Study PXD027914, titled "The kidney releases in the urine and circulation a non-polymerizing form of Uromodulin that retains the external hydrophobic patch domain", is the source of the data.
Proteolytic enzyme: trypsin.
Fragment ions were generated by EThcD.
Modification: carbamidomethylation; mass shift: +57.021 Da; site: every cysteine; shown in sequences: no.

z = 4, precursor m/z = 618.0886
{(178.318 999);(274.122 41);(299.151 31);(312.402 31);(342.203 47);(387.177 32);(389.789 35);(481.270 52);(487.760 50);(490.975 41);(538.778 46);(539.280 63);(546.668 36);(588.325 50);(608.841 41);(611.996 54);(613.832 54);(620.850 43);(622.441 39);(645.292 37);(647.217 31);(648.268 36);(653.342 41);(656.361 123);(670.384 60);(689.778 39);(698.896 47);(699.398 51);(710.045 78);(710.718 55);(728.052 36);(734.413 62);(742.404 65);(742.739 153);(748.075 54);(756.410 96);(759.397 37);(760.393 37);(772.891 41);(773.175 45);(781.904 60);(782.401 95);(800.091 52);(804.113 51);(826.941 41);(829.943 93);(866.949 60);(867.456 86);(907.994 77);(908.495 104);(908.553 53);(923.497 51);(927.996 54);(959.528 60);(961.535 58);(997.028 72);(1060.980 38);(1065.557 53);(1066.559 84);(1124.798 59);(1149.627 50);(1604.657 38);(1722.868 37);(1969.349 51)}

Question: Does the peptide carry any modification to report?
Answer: No, nothing to report.

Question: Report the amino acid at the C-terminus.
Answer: The residue is lysine (K).

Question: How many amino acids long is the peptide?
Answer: Residue count: 22.

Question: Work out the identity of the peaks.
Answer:
ion	m/z
y19+++	710.045
z8	908.553
z11++	620.850
z12++	670.384
z13++	698.896
z14++	756.410
z15++	829.943
z16++	907.994
z20+++	742.404
b3	342.203
b20+++	742.739
c6	656.361
c8	959.528
c14++	781.904
c16++	866.949
c17++	923.497
c18++	997.028
c19++	1065.557
c19+++	710.718
precursor-NH3++++	613.832
z13++ M+1	699.398
c14++ M+1	782.401
c16++ M+1	867.456
z16++ M+1	908.495

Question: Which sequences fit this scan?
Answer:
  LDLPAERFDGVFANAVLFHIPK (very strong)